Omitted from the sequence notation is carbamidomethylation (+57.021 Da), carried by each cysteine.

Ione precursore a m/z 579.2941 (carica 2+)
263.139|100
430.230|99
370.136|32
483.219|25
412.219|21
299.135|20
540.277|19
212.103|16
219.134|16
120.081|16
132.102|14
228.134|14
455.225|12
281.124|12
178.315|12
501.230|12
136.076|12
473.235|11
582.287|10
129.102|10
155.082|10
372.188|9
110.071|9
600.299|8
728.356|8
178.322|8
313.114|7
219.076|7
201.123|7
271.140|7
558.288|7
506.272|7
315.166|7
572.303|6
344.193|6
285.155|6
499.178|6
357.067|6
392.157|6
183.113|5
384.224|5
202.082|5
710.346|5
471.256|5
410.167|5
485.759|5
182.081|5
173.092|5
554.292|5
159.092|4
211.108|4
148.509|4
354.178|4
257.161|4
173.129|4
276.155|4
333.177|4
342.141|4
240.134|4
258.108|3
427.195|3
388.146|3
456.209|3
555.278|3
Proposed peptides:
* ESGGGLVQPGGSL - almost certain
Modifications: none; Formula: C48H80N14O19; Error: +1.1 ppm; Backbone bonds with an ion: 8 of 12
Identified fragments: 132.10 y(1) +L, 219.13 y(2) +S, 276.16 y(3) +G, 333.18 y(4) +G, 430.23 y(5) +P, 558.29 y(6) +Q, 388.15 b(5), 501.23 b(6) +L, 600.30 b(7) +V, 728.36 b(8) +Q, 201.12 y(2)-H2O, 315.17 y(4)-H2O, 412.22 y(5)-H2O, 540.28 y(6)-H2O, 313.11 b(4)-H2O, 370.14 b(5)-H2O, 483.22 b(6)-H2O, 582.29 b(7)-H2O, 710.35 b(8)-H2O, 473.24 a(6), 572.30 a(7), 155.08 int. PG, 202.08 int. SGG, 212.10 int. PGG, 228.13 int. VQ, 285.16 int. GGGL, 299.14 int. PGGS

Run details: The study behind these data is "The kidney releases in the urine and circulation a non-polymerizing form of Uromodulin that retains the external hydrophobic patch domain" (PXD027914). The sample is from Homo sapiens. Sample details: method: Orbitrap Fusion Lumos, chymotrypsin digest, EThcD. Proteins were cut into peptides with chymotrypsin. The spectra were recorded with HCD fragmentation.